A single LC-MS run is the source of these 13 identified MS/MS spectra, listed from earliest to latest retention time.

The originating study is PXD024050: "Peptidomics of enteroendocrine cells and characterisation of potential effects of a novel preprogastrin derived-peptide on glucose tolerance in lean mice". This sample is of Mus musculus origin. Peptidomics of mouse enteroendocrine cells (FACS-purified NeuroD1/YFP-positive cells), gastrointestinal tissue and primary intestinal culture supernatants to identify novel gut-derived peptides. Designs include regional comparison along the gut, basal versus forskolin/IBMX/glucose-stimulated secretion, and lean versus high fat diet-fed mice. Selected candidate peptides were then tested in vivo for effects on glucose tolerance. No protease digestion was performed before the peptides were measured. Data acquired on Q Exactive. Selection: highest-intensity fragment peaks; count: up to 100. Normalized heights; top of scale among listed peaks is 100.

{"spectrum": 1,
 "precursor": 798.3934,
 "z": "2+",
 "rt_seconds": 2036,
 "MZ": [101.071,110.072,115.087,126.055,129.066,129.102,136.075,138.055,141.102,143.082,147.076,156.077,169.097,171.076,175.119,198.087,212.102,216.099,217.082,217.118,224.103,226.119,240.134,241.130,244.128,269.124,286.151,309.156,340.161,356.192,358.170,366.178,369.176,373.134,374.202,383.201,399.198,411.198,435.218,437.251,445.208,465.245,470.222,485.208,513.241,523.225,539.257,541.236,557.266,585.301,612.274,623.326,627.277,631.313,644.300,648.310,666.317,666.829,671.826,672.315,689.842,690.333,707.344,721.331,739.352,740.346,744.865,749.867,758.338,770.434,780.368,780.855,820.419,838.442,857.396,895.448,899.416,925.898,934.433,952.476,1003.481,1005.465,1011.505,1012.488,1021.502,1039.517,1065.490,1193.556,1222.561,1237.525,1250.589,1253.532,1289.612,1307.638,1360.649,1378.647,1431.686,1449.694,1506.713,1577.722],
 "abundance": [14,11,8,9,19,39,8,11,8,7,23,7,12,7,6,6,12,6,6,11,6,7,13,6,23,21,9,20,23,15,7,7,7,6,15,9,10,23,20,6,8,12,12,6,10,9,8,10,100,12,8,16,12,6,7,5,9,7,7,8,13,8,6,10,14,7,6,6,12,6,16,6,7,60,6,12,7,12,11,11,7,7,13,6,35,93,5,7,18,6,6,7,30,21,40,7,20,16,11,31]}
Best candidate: KTGSPGGPGVGGSPGGGAAGA
Confidence: 99%
Mods: none
Intensity explained: 56%
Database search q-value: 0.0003
Order not fixed by the main ion series: K1-S4, P5-G7, P8-G9, P14-G16
Annotation:
- internal AA-CO, 115.087
- y2-H2O, 129.066
- internal AA, 143.082
- y2, 147.076
- internal PGG, 212.102
- internal GGPG, 269.124
- internal PGGP, 309.156
- internal PGGGA, 340.161
- b4-H2O, 356.192
- internal PGGPG, 366.178
- b4, 374.202
- internal PGGGAA, 411.198
- internal PGGPGV, 465.245
- y8, 557.266
- b7, 585.301
- y9, 644.300
- b18(2+), 689.842
- y11-H2O, 740.346
- b20-H2O(2+), 744.865
- y11, 758.338
- b10-H2O, 820.419
- b10, 838.442
- y12, 857.396
- b11, 895.448
- b12, 952.476
- y14, 1011.505
- b13-H2O, 1021.502
- b13, 1039.517
- y17, 1222.561
- b16, 1250.589
- b17-H2O, 1289.612
- b17, 1307.638
- b18-H2O, 1360.649
- b18, 1378.647
- b19-H2O, 1431.686
- b19, 1449.694
- b20, 1506.713

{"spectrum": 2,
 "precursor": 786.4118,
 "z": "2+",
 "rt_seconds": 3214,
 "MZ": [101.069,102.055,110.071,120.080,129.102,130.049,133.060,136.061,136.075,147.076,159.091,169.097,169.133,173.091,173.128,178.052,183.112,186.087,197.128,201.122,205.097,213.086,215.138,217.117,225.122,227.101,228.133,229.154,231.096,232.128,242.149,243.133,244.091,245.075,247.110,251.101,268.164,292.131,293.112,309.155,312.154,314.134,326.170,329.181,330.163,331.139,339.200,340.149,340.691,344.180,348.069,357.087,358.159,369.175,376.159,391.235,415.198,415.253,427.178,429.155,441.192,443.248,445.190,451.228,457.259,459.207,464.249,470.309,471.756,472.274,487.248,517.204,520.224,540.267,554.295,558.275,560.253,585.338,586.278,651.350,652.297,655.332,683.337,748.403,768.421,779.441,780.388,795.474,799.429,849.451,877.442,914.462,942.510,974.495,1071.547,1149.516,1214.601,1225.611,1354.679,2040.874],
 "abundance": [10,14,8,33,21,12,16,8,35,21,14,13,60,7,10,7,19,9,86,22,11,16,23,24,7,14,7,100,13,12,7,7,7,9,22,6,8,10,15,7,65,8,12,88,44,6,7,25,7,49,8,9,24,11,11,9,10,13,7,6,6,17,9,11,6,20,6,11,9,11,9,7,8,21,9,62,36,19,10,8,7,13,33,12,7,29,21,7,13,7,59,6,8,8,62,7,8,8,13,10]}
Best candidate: TAPPPPPPPVYEPVN
Confidence: 90%
Mods: none
Intensity explained: 15%
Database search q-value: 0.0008
Order not fixed by the main ion series: T1-A2, P8-E12
Annotation:
- imm(E), 102.055
- y1, 133.060
- imm(Y), 136.075
- b2, 173.091
- y2, 232.128
- a3, 242.149
- y3-NH3, 312.154
- y3, 329.181
- y4-NH3, 441.192
- b5, 464.249
- y8, 914.462
- b12-H2O, 1225.611

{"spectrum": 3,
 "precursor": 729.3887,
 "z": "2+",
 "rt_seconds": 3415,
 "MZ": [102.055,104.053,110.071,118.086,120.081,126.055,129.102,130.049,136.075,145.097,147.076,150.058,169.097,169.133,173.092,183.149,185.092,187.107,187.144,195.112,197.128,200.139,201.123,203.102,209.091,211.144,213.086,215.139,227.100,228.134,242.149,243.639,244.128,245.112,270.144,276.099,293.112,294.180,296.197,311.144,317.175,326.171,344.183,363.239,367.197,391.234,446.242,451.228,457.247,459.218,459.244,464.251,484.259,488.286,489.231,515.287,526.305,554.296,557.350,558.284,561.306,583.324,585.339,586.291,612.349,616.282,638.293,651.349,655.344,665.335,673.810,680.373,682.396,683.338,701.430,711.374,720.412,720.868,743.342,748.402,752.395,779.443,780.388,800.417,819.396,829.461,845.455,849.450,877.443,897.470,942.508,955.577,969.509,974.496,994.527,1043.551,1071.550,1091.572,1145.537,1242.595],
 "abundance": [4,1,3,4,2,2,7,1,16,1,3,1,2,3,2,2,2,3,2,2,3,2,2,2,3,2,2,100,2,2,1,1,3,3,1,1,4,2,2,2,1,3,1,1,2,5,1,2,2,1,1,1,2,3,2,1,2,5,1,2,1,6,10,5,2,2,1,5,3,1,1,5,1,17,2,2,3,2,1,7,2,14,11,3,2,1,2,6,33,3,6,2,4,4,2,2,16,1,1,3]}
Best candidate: TAPPPPPPPVYEPV
Confidence: 99%
Mods: none
Intensity explained: 48%
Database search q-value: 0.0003
Order not fixed by the main ion series: T1-A2, P8-Y11
Annotation:
- imm(E), 102.055
- y1, 118.086
- imm(Y), 136.075
- a2, 145.097
- b2, 173.092
- y2-H2O, 197.128
- y2, 215.139
- a3, 242.149
- b3, 270.144
- internal PPV, 294.180
- y3-H2O, 326.171
- y3, 344.183
- b4, 367.197
- internal PPPV, 391.234
- b5-H2O, 446.242
- internal PPVY, 457.247
- b5, 464.251
- internal PPPPV, 488.286
- y4-H2O, 489.231
- internal PPPVY, 554.296
- b6, 561.306
- internal PPPPPP, 583.324
- internal PPPPPV, 585.339
- internal PPPPVY, 651.349
- internal PPPVYE, 683.338
- parent-NH3(2+), 720.868
- y7, 800.417
- y8, 897.470
- y9, 994.527
- y10, 1091.572

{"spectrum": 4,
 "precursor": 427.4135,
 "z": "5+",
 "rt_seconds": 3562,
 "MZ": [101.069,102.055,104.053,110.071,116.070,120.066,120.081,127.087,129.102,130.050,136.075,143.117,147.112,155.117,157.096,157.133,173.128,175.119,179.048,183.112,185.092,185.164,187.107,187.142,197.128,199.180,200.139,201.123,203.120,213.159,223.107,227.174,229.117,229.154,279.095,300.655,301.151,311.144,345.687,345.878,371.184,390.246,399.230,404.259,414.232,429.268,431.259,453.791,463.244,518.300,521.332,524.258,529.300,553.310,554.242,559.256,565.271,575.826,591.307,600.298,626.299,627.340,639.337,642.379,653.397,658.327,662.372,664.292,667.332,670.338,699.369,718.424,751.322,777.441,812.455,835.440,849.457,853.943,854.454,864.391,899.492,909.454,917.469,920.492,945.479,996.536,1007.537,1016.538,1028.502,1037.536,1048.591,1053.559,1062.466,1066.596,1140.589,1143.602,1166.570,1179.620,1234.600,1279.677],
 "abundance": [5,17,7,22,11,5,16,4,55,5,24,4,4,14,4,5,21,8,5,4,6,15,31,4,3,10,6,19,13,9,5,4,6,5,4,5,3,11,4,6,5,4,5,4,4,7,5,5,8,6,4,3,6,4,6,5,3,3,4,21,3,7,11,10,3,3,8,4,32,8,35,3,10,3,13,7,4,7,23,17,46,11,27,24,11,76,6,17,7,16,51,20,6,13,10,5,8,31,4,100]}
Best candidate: ISKQEYDESGPSIVHRKC(cam)
Confidence: 99%
Mods: carbamidomethylation on C18
Intensity explained: 30%
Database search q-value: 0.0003
Order not fixed by the main ion series: I1-S2, K3-E8, R16-K17
Annotation:
- imm(Q), 101.069
- imm(E), 102.055
- imm(H), 110.071
- imm(Y), 136.075
- a2, 173.128
- y1, 179.048
- b2-H2O, 183.112
- b2, 201.123
- y4(2+), 300.655
- y3, 463.244
- internal VHRK, 521.332
- y4, 600.298
- y5, 699.369
- y6, 812.455
- y7, 899.492
- y8, 996.536
- y9, 1053.559
- b9-H2O, 1062.466
- y10, 1140.589

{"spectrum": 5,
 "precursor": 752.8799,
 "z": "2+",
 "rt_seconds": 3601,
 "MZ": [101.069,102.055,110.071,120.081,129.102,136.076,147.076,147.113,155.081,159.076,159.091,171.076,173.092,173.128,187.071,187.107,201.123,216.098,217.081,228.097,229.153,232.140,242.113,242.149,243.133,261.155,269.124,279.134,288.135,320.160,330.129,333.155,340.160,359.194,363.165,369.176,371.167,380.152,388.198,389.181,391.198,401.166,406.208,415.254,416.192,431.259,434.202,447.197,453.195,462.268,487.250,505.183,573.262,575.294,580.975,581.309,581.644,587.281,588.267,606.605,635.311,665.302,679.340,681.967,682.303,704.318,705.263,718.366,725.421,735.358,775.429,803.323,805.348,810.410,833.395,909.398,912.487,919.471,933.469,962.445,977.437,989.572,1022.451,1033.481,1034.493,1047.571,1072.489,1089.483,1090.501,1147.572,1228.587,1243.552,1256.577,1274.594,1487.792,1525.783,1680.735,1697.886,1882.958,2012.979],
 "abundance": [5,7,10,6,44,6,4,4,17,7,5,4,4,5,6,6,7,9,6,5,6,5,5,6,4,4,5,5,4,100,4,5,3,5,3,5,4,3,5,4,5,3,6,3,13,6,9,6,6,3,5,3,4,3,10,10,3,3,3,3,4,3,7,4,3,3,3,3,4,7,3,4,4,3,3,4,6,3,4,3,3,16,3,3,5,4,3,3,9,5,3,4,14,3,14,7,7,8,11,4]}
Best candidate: ISKPEYDEAGPSIV
Confidence: 90%
Mods: none
Intensity explained: 10%
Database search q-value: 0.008
Order not fixed by the main ion series: I1-S2, K3-D7, P11-S12, I13-V14
Annotation:
- imm(E), 102.055
- imm(Y), 136.076
- a2, 173.128
- b2, 201.123
- y4, 415.254
- b7, 833.395
- b8, 962.445
- b9, 1033.481
- b10-H2O, 1072.489
- b10, 1090.501
- b12-H2O, 1256.577
- b12, 1274.594

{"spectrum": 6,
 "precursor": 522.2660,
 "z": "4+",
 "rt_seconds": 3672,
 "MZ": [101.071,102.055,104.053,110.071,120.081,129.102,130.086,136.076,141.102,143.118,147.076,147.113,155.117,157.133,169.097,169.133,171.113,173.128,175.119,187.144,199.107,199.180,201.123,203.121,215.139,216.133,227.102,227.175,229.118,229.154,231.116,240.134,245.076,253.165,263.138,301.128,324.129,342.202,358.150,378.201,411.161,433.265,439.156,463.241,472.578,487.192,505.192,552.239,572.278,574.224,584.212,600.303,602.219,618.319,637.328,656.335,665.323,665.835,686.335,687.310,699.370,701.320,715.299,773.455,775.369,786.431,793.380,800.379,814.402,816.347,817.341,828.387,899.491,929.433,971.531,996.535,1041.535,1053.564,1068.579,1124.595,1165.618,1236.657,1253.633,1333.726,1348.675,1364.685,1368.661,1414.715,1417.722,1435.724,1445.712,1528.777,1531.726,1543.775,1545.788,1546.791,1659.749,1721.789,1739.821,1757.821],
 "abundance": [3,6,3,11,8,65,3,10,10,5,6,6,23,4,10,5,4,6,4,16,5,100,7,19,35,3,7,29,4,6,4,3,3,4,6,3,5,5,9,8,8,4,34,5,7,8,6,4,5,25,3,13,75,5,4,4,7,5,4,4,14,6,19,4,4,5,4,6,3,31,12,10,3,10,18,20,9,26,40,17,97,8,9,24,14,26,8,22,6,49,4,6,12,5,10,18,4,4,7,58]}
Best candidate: ISKPEYDEAGPSIVHRKC(cam)
Confidence: 99%
Mods: carbamidomethylation on C18
Intensity explained: 18%
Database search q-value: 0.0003
Order not fixed by the main ion series: I1-S2, P4-E5, S12-I13, R16-C18
Annotation:
- imm(E), 102.055
- imm(H), 110.071
- imm(Y), 136.076
- a2, 173.128
- b2, 201.123
- y3, 463.241
- y4, 600.303
- y11-H2O(2+), 618.319
- y5, 699.370
- y7, 899.491
- y8, 996.535
- y9, 1053.564
- y10, 1124.595
- y11, 1253.633
- y12, 1368.661
- y13, 1531.726
- y15-H2O, 1739.821
- y15, 1757.821

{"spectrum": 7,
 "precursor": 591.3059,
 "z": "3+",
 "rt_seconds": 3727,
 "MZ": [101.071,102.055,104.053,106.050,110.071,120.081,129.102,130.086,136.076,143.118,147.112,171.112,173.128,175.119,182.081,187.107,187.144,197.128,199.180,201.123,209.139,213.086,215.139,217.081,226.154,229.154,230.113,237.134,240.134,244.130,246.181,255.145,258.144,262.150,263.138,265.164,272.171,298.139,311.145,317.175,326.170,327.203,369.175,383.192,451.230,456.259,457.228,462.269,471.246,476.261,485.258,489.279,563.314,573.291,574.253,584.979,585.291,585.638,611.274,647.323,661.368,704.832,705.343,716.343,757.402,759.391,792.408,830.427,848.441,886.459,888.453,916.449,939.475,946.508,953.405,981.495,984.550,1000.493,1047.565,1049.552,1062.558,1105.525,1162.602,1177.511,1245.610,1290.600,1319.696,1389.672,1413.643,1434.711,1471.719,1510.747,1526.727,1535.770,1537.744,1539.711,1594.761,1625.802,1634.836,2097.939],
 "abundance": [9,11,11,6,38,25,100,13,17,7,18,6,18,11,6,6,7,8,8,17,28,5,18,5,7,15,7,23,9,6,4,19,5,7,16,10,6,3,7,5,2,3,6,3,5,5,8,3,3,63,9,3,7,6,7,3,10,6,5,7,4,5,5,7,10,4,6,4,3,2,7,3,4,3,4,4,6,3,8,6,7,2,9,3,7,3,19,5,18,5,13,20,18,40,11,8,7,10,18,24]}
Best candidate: HVTDTGVGMTREELVK
Confidence: 99%
Mods: none
Intensity explained: 40%
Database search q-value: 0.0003
Order not fixed by the main ion series: T5-G6, G8-E13
Annotation:
- imm(E), 102.055
- imm(M), 104.053
- imm(H), 110.071
- y1-H2O, 129.102
- y1-NH3, 130.086
- y1, 147.112
- a2, 209.139
- y2-NH3, 229.154
- b2, 237.134
- internal TGV-H2O, 240.134
- y2, 246.181
- internal TGV, 258.144
- internal EELV, 471.246
- b6, 611.274
- y9, 1062.558
- y12, 1319.696
- b13, 1413.643
- y13, 1434.711
- b14, 1526.727
- y14, 1535.770
- b15, 1625.802
- y15, 1634.836

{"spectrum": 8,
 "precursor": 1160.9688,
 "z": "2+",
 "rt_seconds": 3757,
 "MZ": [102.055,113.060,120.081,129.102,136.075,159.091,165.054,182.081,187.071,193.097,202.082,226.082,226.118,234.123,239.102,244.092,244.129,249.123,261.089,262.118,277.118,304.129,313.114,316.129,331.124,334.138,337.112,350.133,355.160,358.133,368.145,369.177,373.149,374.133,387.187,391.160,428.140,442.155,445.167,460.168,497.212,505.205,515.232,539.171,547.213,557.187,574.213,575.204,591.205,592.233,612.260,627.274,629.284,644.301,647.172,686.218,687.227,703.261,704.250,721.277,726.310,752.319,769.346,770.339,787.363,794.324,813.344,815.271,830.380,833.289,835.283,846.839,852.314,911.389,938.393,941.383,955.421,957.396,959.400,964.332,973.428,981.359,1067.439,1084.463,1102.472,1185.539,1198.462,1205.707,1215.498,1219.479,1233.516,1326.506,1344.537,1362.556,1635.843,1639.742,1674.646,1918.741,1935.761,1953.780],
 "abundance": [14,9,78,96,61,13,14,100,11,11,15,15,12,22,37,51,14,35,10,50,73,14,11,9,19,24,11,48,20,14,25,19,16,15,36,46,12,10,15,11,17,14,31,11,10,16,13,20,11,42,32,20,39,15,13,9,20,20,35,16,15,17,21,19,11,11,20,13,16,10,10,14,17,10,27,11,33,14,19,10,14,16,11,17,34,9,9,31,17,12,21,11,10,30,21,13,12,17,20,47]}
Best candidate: (ac)-TKDQNGTWEMESNENFEGY
Confidence: 98%
Mods: acetylation on the N-terminus
Intensity explained: 45%
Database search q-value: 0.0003
Order not fixed by the main ion series: T1-D3, Q4-N5, G6-T7, S12-E14, N15-F16
Annotation:
- imm(E), 102.055
- imm(F), 120.081
- imm(Y), 136.075
- imm(W), 159.091
- y1, 182.081
- y2, 239.102
- internal ESN-H2O, 313.114
- internal FEG-H2O, 316.129
- internal ESN, 331.124
- internal FEG, 334.138
- y3-H2O, 350.133
- internal DQN, 358.133
- y3, 368.145
- b3-H2O, 369.177
- internal ENF-H2O, 373.149
- b3, 387.187
- internal ENF, 391.160
- internal SNEN, 445.167
- internal ESNE, 460.168
- internal NENF, 505.205
- b5-NH3, 612.260
- b5, 629.284
- b7-H2O, 769.346
- b7-NH3, 770.339
- b7, 787.363
- b14(2+), 846.839
- b8-H2O, 955.421
- b8, 973.428
- b9-H2O, 1084.463
- b9, 1102.472
- b10-H2O, 1215.498
- b10, 1233.516
- b11-H2O, 1344.537
- b11, 1362.556
- b14-H2O, 1674.646
- b16-H2O, 1935.761
- b16, 1953.780

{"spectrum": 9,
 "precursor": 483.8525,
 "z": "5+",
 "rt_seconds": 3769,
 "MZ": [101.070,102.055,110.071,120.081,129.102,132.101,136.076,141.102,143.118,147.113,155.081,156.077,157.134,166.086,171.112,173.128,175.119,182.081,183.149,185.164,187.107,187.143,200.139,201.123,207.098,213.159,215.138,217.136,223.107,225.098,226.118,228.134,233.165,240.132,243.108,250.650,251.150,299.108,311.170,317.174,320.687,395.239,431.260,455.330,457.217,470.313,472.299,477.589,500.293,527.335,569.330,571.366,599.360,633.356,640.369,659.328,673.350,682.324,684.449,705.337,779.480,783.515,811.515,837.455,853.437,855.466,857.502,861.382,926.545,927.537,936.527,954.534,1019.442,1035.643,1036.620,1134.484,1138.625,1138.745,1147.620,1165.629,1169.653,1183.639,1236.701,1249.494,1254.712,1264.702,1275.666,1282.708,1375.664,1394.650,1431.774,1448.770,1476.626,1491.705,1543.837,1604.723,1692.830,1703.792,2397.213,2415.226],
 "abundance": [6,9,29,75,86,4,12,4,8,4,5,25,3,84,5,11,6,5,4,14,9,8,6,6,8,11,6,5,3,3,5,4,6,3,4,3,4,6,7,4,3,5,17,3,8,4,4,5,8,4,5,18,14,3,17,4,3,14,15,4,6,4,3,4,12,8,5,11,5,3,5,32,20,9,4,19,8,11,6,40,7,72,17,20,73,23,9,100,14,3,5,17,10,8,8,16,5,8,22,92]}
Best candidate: SGRKAVIVKNIDDGTSDRPYSH
Confidence: 99%
Mods: none
Intensity explained: 25%
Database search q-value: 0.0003
Order not fixed by the main ion series: S1-A5, G14-T15, S16-D17, R18-Y20
Annotation:
- imm(H), 110.071
- imm(Y), 136.076
- y1, 156.077
- y2-H2O, 225.098
- y2, 243.108
- b5(2+), 250.650
- b9(2+), 470.313
- a5, 472.299
- b5, 500.293
- b10(2+), 527.335
- a6, 571.366
- b6, 599.360
- y5, 659.328
- a8, 783.515
- b8, 811.515
- y7, 861.382
- y9, 1019.442
- b10-H2O, 1035.643
- b10-NH3, 1036.620
- y10, 1134.484
- y11, 1249.494
- y13, 1476.626
- y14, 1604.723
- y15, 1703.792
- parent, 2415.226

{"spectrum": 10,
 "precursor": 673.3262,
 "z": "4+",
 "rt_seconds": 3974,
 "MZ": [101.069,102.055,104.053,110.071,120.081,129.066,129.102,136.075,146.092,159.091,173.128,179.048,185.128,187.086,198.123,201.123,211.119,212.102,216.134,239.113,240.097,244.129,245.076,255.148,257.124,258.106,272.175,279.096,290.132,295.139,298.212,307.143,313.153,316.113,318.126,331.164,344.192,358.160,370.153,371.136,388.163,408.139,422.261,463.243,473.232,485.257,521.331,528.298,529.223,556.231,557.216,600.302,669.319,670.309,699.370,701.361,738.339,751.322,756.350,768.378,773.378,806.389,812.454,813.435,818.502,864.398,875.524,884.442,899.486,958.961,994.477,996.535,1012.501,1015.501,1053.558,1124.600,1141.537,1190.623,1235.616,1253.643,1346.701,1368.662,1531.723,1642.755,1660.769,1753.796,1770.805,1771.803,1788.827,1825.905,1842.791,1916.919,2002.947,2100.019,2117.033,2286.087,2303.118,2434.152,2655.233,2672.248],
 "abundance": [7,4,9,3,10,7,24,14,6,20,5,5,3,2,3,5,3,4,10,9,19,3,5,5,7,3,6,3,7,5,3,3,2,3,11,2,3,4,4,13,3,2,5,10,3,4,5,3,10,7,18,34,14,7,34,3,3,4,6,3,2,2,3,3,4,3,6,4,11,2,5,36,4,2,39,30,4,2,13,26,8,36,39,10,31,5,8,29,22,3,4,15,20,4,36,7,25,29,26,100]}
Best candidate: QQMWISKQEYDEAGPSIVHRKC(cam)
Confidence: 99%
Mods: carbamidomethylation on C22
Intensity explained: 72%
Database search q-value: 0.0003
Order not fixed by the main ion series: I5-S6
Annotation:
- a1, 101.069
- imm(E), 102.055
- imm(M), 104.053
- imm(H), 110.071
- internal AG, 129.066
- imm(Y), 136.075
- imm(W), 159.091
- internal IS-CO, 173.128
- y1, 179.048
- internal SK-H2O, 198.123
- internal IS, 201.123
- internal SK, 216.134
- b2-H2O, 239.113
- b2-NH3, 240.097
- internal DE, 245.076
- b2, 257.124
- internal QE, 258.106
- internal YD, 279.096
- internal MW-CO, 290.132
- y2, 307.143
- internal DEA, 316.113
- internal MW, 318.126
- internal SKQ, 344.192
- b3-H2O, 370.153
- b3-NH3, 371.136
- b3, 388.163
- internal EYD, 408.139
- internal HRK, 422.261
- y3, 463.243
- internal SKQE, 473.232
- internal VHRK, 521.331
- b4-H2O, 556.231
- b4-NH3, 557.216
- y4, 600.302
- b5-H2O, 669.319
- y5, 699.370
- b6-H2O, 756.350
- y19(3+), 768.378
- y6, 812.454
- b7-H2O, 884.442
- y7, 899.486
- y16(2+), 958.961
- y8, 996.535
- b8-H2O, 1012.501
- y9, 1053.558
- y10, 1124.600
- b9-H2O, 1141.537
- y11-H2O, 1235.616
- y11, 1253.643
- y12, 1368.662
- y13, 1531.723
- y14-H2O, 1642.755
- y14, 1660.769
- y15-H2O, 1770.805
- y15-NH3, 1771.803
- y15, 1788.827
- y16, 1916.919
- y18-NH3, 2100.019
- y18, 2117.033
- y19-NH3, 2286.087
- y19, 2303.118
- y20, 2434.152

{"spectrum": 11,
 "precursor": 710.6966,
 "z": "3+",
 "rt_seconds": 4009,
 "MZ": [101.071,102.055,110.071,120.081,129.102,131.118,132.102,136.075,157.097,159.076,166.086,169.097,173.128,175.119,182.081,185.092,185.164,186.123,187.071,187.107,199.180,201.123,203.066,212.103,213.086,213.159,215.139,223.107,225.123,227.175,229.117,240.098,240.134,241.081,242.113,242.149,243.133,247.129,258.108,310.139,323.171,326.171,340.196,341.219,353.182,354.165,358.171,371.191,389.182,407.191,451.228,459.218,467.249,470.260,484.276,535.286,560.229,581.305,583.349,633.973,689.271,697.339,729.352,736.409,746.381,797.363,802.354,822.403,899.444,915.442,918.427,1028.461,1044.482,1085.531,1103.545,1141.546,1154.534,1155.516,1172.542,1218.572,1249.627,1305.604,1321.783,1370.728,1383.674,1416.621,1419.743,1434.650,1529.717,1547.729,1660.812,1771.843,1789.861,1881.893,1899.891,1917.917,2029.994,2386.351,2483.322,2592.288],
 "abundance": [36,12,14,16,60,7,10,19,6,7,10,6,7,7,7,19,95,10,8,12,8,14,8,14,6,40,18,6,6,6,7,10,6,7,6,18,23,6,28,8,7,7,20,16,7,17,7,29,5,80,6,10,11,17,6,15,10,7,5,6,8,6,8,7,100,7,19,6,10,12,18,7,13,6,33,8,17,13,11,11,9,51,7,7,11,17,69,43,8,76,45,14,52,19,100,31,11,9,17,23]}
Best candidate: VLQEILESDGKGDPNKPSGF
Confidence: 99%
Mods: none
Intensity explained: 67%
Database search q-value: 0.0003
Order not fixed by the main ion series: V1-L2, G10-K11, G12-D13, P14-N15
Annotation:
- imm(Q), 101.071
- imm(E), 102.055
- imm(F), 120.081
- internal PS-CO, 157.097
- y1, 166.086
- internal PS, 185.092
- a2, 185.164
- internal GK, 186.123
- internal IL-CO, 199.180
- internal SD, 203.066
- internal PN, 212.103
- internal DP, 213.086
- b2, 213.159
- internal EI-CO, 215.139
- y2, 223.107
- internal EI-H2O, 225.123
- internal IL, 227.175
- internal QE-H2O, 240.098
- internal PSG, 242.113
- internal LQ, 242.149
- internal EI, 243.133
- internal QE, 258.108
- y3, 310.139
- internal PNK, 340.196
- b3, 341.219
- internal LQE-H2O, 353.182
- internal DGKG, 358.171
- internal LQE, 371.191
- y4-H2O, 389.182
- y4, 407.191
- b4, 470.260
- internal LQEI, 484.276
- y5, 535.286
- internal PNKPSG, 581.305
- b5, 583.349
- y7-NH3, 729.352
- y7, 746.381
- y16-NH3(2+), 822.403
- y9, 918.427
- y11-H2O, 1085.531
- y11, 1103.545
- y12, 1218.572
- y13, 1305.604
- y14, 1434.650
- y15-H2O, 1529.717
- y15, 1547.729
- y16, 1660.812
- y17-H2O, 1771.843
- y17, 1789.861
- y18-H2O, 1899.891
- y18, 1917.917

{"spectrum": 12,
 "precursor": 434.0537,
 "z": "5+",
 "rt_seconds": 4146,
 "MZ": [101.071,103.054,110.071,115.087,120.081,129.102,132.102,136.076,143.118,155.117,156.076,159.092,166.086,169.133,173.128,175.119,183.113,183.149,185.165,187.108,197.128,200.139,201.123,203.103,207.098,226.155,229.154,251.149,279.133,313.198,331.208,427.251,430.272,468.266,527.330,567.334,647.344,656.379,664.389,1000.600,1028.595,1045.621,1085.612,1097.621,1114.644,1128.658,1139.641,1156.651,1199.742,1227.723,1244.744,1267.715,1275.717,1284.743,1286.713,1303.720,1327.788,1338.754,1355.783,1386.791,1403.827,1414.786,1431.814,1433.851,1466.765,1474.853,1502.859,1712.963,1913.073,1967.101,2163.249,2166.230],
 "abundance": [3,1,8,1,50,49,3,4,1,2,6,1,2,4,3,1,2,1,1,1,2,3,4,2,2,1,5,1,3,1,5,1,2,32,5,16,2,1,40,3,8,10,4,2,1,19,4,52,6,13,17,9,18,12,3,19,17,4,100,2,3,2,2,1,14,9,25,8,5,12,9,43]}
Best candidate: AKAKTRSSRAGLQFPVGRVH
Confidence: 90%
Mods: none
Intensity explained: 54%
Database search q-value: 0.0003
Order not fixed by the main ion series: A1-K2, A3-G11, G17-V19
Annotation:
- imm(Q), 101.071
- imm(H), 110.071
- imm(F), 120.081
- y1, 156.076
- internal PV-CO, 169.133
- b2-NH3, 183.113
- internal PV, 197.128
- b2, 200.139
- internal VGR, 313.198
- y4, 468.266
- y5, 567.334
- y6, 664.389
- b11-NH3, 1097.621
- b11, 1114.644
- b12, 1227.723
- a13, 1327.788
- b13-NH3, 1338.754
- b13, 1355.783
- a14, 1474.853
- b14, 1502.859
- y18, 1967.101
- parent, 2166.230

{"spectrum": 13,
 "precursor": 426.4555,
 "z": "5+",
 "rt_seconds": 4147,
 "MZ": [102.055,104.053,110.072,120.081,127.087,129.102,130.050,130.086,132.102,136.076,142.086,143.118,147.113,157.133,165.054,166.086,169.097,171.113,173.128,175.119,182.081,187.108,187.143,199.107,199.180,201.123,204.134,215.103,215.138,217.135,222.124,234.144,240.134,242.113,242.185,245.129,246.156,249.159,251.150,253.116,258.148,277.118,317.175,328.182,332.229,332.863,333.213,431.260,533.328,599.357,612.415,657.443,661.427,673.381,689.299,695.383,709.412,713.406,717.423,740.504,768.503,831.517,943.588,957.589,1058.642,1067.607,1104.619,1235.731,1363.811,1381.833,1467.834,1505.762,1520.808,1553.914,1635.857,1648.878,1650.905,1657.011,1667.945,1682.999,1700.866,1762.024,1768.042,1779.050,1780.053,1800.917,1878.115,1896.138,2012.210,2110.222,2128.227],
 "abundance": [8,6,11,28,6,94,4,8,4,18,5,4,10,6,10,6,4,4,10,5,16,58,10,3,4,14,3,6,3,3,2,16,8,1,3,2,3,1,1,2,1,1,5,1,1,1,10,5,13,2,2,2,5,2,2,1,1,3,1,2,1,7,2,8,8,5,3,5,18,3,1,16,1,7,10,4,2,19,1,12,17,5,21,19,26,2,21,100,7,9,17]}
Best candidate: DVEKNNSRIKLGLKSLVSK
Confidence: 90%
Mods: none
Intensity explained: 43%
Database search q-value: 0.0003
Order not fixed by the main ion series: D1-V2, E3-K4, N5-L11, G12-L13, S15-L16
Annotation:
- imm(E), 102.055
- y1-H2O, 129.102
- y1-NH3, 130.086
- y1, 147.113
- a2, 187.108
- b2, 215.103
- y4-NH3(2+), 215.138
- y2, 234.144
- y3, 333.213
- y5, 533.328
- b16(3+), 599.357
- y6, 661.427
- y8, 831.517
- y17(2+), 957.589
- b13, 1467.834
- y15, 1657.011
- y17-H2O, 1896.138